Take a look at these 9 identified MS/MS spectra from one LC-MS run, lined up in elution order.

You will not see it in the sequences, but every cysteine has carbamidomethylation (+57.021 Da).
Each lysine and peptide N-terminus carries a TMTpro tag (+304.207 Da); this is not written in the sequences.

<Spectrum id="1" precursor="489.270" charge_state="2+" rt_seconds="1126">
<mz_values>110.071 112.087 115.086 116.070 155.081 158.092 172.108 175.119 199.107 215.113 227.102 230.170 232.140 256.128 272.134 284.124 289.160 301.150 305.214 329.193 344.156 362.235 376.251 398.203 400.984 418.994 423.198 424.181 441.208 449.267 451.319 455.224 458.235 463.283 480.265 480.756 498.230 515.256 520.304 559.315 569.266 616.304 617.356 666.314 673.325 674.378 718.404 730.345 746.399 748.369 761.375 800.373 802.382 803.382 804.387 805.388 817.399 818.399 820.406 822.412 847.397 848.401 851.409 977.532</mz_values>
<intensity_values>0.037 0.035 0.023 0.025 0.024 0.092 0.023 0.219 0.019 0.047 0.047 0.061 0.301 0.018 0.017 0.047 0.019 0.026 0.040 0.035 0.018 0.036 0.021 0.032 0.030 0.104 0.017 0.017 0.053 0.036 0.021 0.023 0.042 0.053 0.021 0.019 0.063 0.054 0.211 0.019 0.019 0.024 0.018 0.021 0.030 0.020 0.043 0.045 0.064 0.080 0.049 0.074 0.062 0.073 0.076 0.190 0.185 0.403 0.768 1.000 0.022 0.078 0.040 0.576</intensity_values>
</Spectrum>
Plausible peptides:
1. GTGPEGR (confident, 99%)
PTMs: only the fixed ones
Share of listed intensity explained: 35%
Protein match: Dihydrolipoyllysine-residue acetyltransferase component of pyruvate dehydrogenase complex, mitochondrial (Dlat, Q8BMF4)
Residues whose order the peaks leave open: none
Annotation:
y1 175.12
y2 232.14
y4 458.24
y5 515.26
y6 616.30
b1 362.24
b2 463.28
b3 520.30
b4 617.36
b5 746.40
y1-NH3 158.09
y2-NH3 215.11
y3-NH3 344.16
y4-NH3 441.21
y5-NH3 498.23
a5 718.40
precursor-H2O++ 480.27
precursor-NH3++ 480.76
precursor 977.53
internal TGP 256.13
internal GPE 284.12
imm R-NH3 112.09
cleaved tag 305.21

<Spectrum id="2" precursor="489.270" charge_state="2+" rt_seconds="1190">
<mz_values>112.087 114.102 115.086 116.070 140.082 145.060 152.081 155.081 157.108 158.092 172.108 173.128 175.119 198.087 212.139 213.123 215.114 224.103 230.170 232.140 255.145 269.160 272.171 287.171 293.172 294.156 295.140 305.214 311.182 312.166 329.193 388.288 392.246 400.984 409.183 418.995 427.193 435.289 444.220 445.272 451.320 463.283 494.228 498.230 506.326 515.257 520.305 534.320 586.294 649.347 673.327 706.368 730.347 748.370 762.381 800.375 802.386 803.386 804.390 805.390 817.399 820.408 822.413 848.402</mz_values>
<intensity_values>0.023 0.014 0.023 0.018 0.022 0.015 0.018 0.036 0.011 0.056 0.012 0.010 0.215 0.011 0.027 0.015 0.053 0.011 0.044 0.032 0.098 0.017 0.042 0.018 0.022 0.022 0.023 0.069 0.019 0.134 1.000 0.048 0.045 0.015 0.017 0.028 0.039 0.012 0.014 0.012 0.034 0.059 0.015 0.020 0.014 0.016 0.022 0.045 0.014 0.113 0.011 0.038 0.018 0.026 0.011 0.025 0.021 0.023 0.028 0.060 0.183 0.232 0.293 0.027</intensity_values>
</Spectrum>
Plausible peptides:
1. SAADGPR (confident, 99%)
PTMs: only the fixed ones
Share of listed intensity explained: 58%
Residues whose order the peaks leave open: none
Annotation:
y1 175.12
y2 272.17
y3 329.19
y4 444.22
y5 515.26
y6 586.29
b1 392.25
b2 463.28
b3 534.32
b4 649.35
b5 706.37
y1-H2O 157.11
y1-NH3 158.09
y2-NH3 255.15
y3-H2O 311.18
y3-NH3 312.17
y4-NH3 427.19
y5-NH3 498.23
b2-H2O 445.27
a2 435.29
a3 506.33
internal GP 155.08
imm R-NH3 112.09
cleaved tag 305.21

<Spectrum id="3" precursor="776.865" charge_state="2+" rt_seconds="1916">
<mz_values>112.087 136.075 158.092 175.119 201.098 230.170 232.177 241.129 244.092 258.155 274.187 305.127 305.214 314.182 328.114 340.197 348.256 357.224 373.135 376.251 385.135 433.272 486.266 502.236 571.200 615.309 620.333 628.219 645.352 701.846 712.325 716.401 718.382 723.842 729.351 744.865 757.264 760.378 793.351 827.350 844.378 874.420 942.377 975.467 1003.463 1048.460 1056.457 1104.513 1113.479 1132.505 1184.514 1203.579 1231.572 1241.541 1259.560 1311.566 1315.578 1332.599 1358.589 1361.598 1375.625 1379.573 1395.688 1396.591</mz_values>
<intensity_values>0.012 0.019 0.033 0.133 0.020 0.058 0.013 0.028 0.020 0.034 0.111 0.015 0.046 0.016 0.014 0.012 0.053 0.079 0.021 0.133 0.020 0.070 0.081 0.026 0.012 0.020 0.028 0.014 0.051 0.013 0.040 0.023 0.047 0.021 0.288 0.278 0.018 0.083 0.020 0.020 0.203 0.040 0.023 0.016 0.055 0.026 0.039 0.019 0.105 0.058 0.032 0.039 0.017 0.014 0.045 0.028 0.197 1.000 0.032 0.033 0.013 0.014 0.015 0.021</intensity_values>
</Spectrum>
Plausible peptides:
1. AGPDDNEEVM[Oxidation]R (confident, 99%)
PTMs: oxidation on M10
Share of listed intensity explained: 49%
Protein match: General transcription factor IIE subunit 1 (Gtf2e1, Q9D0D5)
Residues whose order the peaks leave open: P3-D4
Annotation:
y1 175.12
y6 793.35
b1 376.25
b2 433.27
b4 645.35
b5 760.38
b6 874.42
b7 1003.46
b8 1132.51
b9 1231.57
y1-NH3 158.09
y2-CH4SO 258.16
y2-NH3 305.13
y3-CH4SO 357.22
y4-CH4SO 486.27
y5-CH4SO 615.31
y6-CH4SO 729.35
y7-CH4SO 844.38
y9-CH4SO 1056.46
y10-CH4SO 1113.48
a1 348.26
a7 975.47
a8 1104.51
a9 1203.58
precursor-CH4SO++ 744.87
imm R-NH3 112.09
cleaved tag 305.21

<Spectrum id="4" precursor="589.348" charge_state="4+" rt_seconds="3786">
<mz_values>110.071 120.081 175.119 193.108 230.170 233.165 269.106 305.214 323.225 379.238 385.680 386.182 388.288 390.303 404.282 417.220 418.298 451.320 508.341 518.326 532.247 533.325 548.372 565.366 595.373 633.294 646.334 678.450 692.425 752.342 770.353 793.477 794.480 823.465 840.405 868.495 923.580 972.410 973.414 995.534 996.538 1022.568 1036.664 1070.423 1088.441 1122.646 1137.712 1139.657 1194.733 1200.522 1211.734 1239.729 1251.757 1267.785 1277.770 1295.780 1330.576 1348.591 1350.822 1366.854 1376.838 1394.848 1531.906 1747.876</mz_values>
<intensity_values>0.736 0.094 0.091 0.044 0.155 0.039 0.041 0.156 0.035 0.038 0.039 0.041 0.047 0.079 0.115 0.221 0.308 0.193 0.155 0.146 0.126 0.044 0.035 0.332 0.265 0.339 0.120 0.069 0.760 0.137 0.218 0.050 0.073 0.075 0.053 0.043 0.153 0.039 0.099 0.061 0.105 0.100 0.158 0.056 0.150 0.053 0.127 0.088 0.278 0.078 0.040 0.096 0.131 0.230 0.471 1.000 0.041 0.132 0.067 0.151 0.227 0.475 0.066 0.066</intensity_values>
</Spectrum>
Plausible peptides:
1. KGEITGTVHMPSGK (confident, 99%)
PTMs: only the fixed ones
Share of listed intensity explained: 56%
Protein match: Filamin-B (Flnb, Q80X90)
Residues whose order the peaks leave open: K1-E3
Annotation:
y1 451.32
y2 508.34
y3 595.37
y4 692.43
y5 823.47
b3 923.58
b4 1036.66
b5 1137.71
b6 1194.73
b7 1295.78
b8 1394.85
b9 1531.91
b7-H2O 1277.77
b8-H2O 1376.84
a7 1267.79
a8 1366.85
internal HM 269.11
imm H 110.07
cleaved tag 305.21

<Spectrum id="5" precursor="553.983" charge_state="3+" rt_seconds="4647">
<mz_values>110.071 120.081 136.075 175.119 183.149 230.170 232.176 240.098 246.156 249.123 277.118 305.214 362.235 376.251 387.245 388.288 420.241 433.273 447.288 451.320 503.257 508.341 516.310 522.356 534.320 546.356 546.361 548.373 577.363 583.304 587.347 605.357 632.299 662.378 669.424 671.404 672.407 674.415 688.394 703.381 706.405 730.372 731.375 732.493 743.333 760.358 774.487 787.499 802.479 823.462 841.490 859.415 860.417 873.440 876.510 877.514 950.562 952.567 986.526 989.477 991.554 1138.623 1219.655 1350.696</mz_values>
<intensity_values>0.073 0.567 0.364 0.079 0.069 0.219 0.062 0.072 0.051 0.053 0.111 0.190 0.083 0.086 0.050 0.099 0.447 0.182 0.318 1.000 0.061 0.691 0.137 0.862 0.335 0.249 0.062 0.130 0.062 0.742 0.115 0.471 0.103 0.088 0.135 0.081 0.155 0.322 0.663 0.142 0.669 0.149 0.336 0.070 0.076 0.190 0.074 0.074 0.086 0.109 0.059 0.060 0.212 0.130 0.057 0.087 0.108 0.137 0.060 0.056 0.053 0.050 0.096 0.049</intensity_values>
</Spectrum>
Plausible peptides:
1. AAVQLLQEQEAR (probable, 90%)
PTMs: only the fixed ones
Share of listed intensity explained: 16%
Protein match: Rho guanine nucleotide exchange factor 40 (Arhgef40, Q3UPH7)
Residues whose order the peaks leave open: Q9-E10
Annotation:
y1 175.12
y2 246.16
y4 503.26
y5 632.30
y6 760.36
y7 873.44
y8 986.53
b1 376.25
b2 447.29
b3 546.36
b4 674.42
b5 787.50
y6-NH3 743.33
cleaved tag 305.21

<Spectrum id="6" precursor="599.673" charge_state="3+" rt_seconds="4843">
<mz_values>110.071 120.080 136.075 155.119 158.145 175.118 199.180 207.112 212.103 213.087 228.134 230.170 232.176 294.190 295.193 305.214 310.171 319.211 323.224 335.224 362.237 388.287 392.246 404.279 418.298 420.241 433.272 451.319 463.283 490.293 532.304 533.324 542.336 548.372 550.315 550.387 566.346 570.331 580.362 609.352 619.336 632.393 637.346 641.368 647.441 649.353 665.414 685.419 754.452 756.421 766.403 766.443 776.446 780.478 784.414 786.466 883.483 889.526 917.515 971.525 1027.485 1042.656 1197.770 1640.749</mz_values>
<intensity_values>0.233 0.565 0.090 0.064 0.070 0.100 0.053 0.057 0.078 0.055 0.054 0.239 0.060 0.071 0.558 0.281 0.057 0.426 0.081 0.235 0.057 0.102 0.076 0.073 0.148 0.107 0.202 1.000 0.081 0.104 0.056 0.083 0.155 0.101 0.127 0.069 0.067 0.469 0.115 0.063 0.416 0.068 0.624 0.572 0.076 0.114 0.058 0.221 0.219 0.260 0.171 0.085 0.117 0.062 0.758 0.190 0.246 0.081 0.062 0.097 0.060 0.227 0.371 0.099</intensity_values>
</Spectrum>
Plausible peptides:
1. SASSFVQTSFK (confident, 99%)
PTMs: only the fixed ones
Share of listed intensity explained: 43%
Protein match: E3 SUMO-protein ligase RanBP2 (Ranbp2, Q9ERU9)
Residues whose order the peaks leave open: S9-F10
Annotation:
y1 451.32
y3 685.42
y4 786.47
b1 392.25
b2 463.28
b3 550.32
b4 637.35
b5 784.41
b6 883.48
b3-H2O 532.30
b4-H2O 619.34
b5-H2O 766.40
a4 609.35
a5 756.42
imm F 120.08
cleaved tag 305.21

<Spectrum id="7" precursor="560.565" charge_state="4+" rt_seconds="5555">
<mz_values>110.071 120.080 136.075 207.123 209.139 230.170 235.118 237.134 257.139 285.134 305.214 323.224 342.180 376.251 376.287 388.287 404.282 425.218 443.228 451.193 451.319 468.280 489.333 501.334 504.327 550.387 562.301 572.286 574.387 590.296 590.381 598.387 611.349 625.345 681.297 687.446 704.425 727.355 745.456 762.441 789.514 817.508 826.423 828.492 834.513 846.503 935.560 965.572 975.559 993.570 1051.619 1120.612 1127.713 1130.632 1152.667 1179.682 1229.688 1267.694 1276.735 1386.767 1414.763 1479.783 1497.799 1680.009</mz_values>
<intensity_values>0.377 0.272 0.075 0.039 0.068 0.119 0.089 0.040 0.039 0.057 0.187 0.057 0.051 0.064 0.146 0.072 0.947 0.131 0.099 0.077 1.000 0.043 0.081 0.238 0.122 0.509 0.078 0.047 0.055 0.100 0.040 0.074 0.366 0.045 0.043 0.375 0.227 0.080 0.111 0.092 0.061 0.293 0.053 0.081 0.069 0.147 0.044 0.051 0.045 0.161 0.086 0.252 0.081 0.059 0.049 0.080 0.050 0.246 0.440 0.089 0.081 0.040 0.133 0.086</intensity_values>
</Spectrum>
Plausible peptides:
1. ALTNLPHTDFTLCK (confident, 99%)
PTMs: only the fixed ones
Share of listed intensity explained: 40%
Protein match: Eukaryotic translation initiation factor 3 subunit K (Eif3k, Q9DBZ5)
Residues whose order the peaks leave open: P6-H7, T11-L12
Annotation:
y1 451.32
y2 611.35
b1 376.25
b2 489.33
b3 590.38
b4 704.43
b5 817.51
b7 1051.62
b8 1152.67
b9 1267.69
b10 1414.76
b9-H2O++ 625.35
b11-H2O 1497.80
a5 789.51
a10 1386.77
internal PHTD 451.19
imm H 110.07
imm F 120.08
cleaved tag 305.21
Looks chimeric with: VPPFTFHVK [z=3] - b2 501.33, y2 550.39, b3 598.39, y3 687.45, b4 745.46, y4 834.51, b5 846.50, y5 935.56, b6 993.57, b7 1130.63, y7 1179.68, y8 1276.74

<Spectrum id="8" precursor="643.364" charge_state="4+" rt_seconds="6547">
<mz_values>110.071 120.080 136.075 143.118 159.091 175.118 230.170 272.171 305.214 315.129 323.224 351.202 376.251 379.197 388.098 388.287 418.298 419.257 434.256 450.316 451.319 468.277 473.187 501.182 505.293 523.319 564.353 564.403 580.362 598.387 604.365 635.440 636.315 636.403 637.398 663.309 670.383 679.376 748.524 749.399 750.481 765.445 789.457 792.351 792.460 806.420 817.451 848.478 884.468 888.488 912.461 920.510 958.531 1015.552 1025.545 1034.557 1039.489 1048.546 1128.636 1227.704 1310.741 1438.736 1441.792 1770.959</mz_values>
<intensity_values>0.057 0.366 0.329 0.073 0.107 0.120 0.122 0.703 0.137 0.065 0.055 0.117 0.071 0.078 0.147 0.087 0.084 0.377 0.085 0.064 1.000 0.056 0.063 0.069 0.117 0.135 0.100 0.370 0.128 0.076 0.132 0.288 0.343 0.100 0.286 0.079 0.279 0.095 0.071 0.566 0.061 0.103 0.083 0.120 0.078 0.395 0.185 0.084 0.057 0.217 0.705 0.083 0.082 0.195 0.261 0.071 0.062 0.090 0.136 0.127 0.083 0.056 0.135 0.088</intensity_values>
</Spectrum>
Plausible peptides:
1. ESDIYIVANEAGQQLALK (confident, 99%)
PTMs: only the fixed ones
Share of listed intensity explained: 39%
Protein match: Serine/threonine-protein kinase RIO2 (Riok2, Q9CQS5)
Residues whose order the peaks leave open: S2-D3, V7-E10, A11-Q14
Annotation:
y1 451.32
y2 564.40
y3 635.44
y4 748.52
b1 434.26
b3 636.32
b4 749.40
b5 912.46
b6 1025.55
b10 1438.74
a5 884.47
internal ANE 315.13
imm Y 136.08
cleaved tag 305.21
Looks chimeric with: AFLEENQLDYIIR [z=3] - y1 175.12, b2 523.32, y4 564.35, b3 636.40, y5 679.38, b4 765.45, y6 792.46, y8 1034.56

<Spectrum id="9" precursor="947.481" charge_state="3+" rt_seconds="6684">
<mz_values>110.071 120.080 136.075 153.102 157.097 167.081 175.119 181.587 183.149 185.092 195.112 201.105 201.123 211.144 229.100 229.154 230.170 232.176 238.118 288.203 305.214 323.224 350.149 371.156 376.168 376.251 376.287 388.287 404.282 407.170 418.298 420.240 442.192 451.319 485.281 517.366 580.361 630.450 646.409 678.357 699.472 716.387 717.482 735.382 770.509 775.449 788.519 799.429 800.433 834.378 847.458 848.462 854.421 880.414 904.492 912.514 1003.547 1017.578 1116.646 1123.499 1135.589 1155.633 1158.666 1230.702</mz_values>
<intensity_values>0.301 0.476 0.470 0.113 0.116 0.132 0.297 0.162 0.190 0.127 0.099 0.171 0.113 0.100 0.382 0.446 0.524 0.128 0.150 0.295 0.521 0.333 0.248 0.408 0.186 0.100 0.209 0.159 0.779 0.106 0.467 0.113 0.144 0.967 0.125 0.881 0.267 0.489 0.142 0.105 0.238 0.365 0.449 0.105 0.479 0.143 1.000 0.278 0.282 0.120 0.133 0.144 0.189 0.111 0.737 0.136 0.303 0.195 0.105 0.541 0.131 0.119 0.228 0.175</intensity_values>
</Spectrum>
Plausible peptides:
1. LVEEEIVSPSDLDLVM[Oxidation]SDGLGM[Oxidation]R (probable, 90%)
PTMs: oxidation on M16 and oxidation on M22
Share of listed intensity explained: 21%
Protein match: Lambda-crystallin homolog (Cryl1, Q99KP3)
Residues whose order the peaks leave open: S8-M22
Annotation:
y1 175.12
b1 418.30
b2 517.37
b3 646.41
b4 775.45
b5 904.49
b6 1017.58
b7 1116.65
y4-NH3++ 238.12
y5-CH4SO 485.28
y8-CH4SO 834.38
cleaved tag 305.21

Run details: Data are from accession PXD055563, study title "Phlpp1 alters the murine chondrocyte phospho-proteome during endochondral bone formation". The specimen is from Mus musculus. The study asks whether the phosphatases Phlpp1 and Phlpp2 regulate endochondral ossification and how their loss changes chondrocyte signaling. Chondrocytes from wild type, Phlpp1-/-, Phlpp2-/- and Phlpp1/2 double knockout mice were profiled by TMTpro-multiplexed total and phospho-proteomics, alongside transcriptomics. Conditions of this sample: material: chondrocytes; extract: total protein (unenriched); fraction: 02. Protein digestion was performed with trypsin. The instrument in this experiment was Orbitrap Fusion Lumos.